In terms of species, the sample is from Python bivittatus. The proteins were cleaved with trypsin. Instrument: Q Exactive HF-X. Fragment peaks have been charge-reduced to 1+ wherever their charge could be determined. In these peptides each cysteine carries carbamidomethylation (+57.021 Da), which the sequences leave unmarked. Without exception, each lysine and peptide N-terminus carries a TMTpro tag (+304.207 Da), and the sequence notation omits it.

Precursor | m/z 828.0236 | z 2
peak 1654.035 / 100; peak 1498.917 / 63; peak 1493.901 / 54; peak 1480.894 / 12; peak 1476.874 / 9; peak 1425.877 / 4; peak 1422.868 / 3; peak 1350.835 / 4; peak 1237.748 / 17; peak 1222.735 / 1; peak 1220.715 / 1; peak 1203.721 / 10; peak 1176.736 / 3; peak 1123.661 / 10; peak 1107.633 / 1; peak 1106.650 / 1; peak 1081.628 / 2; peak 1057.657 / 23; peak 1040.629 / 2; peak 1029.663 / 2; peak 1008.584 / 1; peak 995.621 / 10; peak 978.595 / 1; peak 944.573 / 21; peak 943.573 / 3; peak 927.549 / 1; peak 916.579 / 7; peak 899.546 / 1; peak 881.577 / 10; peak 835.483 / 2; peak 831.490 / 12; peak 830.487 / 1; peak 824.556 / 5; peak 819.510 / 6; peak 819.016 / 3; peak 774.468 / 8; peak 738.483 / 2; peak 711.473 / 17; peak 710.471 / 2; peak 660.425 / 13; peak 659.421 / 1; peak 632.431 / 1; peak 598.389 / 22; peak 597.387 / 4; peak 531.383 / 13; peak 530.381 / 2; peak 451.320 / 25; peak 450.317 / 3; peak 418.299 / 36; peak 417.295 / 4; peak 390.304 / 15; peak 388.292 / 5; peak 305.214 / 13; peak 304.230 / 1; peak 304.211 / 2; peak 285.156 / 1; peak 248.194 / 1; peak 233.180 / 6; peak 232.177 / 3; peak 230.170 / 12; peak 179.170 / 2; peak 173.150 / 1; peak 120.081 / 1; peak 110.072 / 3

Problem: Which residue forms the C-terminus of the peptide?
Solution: Lysine, i.e. K.

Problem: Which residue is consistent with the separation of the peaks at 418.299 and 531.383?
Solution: It works out to 113.084, which fits leucine or isoleucine (L/I) (residue mass 113.084).

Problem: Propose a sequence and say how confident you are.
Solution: ILENGLLFK
Estimated probability: 0.99

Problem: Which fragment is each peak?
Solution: Imm-F (120.081) | internal NGL (285.156) | whole tag (305.214) | a1 (390.304) | b1 (418.299) | y1 (451.320) | b2 (531.383) | y2 (598.389) | a3 (632.431) | b3 (660.425) | y3 (711.473) | b4 (774.468) | parent-H2O^2 (819.016) | parent-NH3^2 (819.510) | y4 (824.556) | b5 (831.490) | y5 (881.577) | a6 (916.579) | b6-NH3 (927.549) | b6 (944.573) | y6-NH3 (978.595) | y6 (995.621) | a7 (1029.663) | b7-NH3 (1040.629) | b7 (1057.657) | y7-H2O (1106.650) | y7-NH3 (1107.633) | y8-NH3 (1220.715) | y8 (1237.748)

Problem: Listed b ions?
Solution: b1, b2, b3, b4, b5, b6 and b7.

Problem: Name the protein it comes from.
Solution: Glycerol-3-phosphate dehydrogenase [NAD(+)] (LOC103053874, A0A9F2R8B7), residues 230 to 238.

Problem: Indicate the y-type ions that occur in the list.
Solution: y1, y2, y3, y4, y5, y6 and y8.

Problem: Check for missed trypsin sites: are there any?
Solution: Missed cleavages: none.